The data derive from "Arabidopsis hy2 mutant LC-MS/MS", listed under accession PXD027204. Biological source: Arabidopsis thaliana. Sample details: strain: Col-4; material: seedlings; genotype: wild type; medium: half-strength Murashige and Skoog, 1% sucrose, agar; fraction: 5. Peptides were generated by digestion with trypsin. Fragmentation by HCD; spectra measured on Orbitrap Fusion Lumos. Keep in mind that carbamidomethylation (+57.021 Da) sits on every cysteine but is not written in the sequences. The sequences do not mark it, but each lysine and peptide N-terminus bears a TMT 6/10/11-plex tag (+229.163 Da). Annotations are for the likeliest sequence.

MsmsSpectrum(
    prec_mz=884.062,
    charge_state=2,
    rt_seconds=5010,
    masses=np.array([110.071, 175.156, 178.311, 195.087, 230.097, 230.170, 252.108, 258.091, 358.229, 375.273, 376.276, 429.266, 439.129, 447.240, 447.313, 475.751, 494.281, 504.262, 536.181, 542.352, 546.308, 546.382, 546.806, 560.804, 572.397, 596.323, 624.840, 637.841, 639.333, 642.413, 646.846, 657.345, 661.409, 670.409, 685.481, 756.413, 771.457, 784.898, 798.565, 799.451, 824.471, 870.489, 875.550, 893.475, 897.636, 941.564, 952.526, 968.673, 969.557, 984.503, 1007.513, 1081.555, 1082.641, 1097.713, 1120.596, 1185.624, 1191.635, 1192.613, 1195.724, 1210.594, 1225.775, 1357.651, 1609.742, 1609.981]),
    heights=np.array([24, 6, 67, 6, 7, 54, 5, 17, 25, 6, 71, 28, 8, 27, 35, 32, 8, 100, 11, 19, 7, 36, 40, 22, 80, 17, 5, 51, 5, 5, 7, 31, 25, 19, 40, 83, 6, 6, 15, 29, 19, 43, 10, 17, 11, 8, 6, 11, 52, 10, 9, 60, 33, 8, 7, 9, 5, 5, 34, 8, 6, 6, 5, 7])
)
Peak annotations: 376.28: y1 +K; 572.40: y3 +PV; 685.48: y4 +L; 798.57: y5 +I; 897.64: y6 +V; 968.67: y7 +A; 1097.71: y8 +E; 1225.78: y9 +Q; 358.23: b1 +Q; 429.27: b2 +A; 542.35: b3 +L; 670.41: b4 +Q; 799.45: b5 +E; 870.49: b6 +A; 969.56: b7 +V; 1082.64: b8 +I; 1195.72: b9 +L; 952.53: b7-NH3; 642.41: a4; 771.46: a5; 941.56: a7; 875.55: precursor-NH3++; 230.17: cleaved tag
Likeliest peptide: QALQEAVILPVK (0.99)
Formula: C76[13C]8H145N17[15N]2O21
Monoisotopic mass: 1766.1072 Da
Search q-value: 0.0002
Protein match: Protein SUPPRESSOR OF K(+) TRANSPORT GROWTH DEFECT 1 (SKD1, Q9ZNT0)
Precursor neutral mass: 1766.109 Da
Likely co-fragmented peptide: YTYVHGGIATFEPCYDVAK/3 at m/z 883.79, with 447.31: y2; 494.28: b2; 546.38: y3; 657.35: b3; 661.41: y4; 756.41: b4; 824.47: y5; 893.48: b5; 984.50: y6; 1007.51: b7; 1081.56: y7; 1120.60: b8; 1191.64: b9; 1210.59: y8